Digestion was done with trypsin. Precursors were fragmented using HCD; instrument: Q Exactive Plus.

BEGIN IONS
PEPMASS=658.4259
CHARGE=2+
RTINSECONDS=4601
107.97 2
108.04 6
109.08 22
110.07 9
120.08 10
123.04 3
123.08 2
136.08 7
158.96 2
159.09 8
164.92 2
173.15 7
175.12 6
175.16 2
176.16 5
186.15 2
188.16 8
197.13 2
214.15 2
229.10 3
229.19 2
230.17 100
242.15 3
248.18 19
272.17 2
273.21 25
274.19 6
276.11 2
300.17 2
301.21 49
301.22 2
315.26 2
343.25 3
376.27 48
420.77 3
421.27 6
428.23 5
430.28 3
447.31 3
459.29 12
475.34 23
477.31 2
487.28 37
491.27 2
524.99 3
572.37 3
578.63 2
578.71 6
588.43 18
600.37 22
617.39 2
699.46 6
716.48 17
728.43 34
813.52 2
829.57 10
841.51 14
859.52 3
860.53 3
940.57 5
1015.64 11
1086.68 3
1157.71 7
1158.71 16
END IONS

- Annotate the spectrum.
  y1 (376.27) | y2 (475.34) | y3 (588.43) | y4 (716.48) | y5 (829.57) | y6 (1015.64) | b1 (301.21) | b2 (487.28) | b3 (600.37) | b4 (728.43) | b5 (841.51) | b6 (940.57) | y4-NH3 (699.46) | a1 (273.21) | a2 (459.29) | a3 (572.37) | a5 (813.52) | int. LQ-CO (214.15) | int. LQ (242.15) | int. WL-CO (272.17) | int. WL (300.17) | int. WLQ (428.23) | immonium W (159.09) | tag ion (230.17)

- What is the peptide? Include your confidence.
  1. [+229.1629]-AWLQLVK[+229.1629] - 99%

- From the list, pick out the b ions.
  b1, b2, b3, b4, b5 and b6.

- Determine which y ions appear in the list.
  y1, y2, y3, y4, y5 and y6.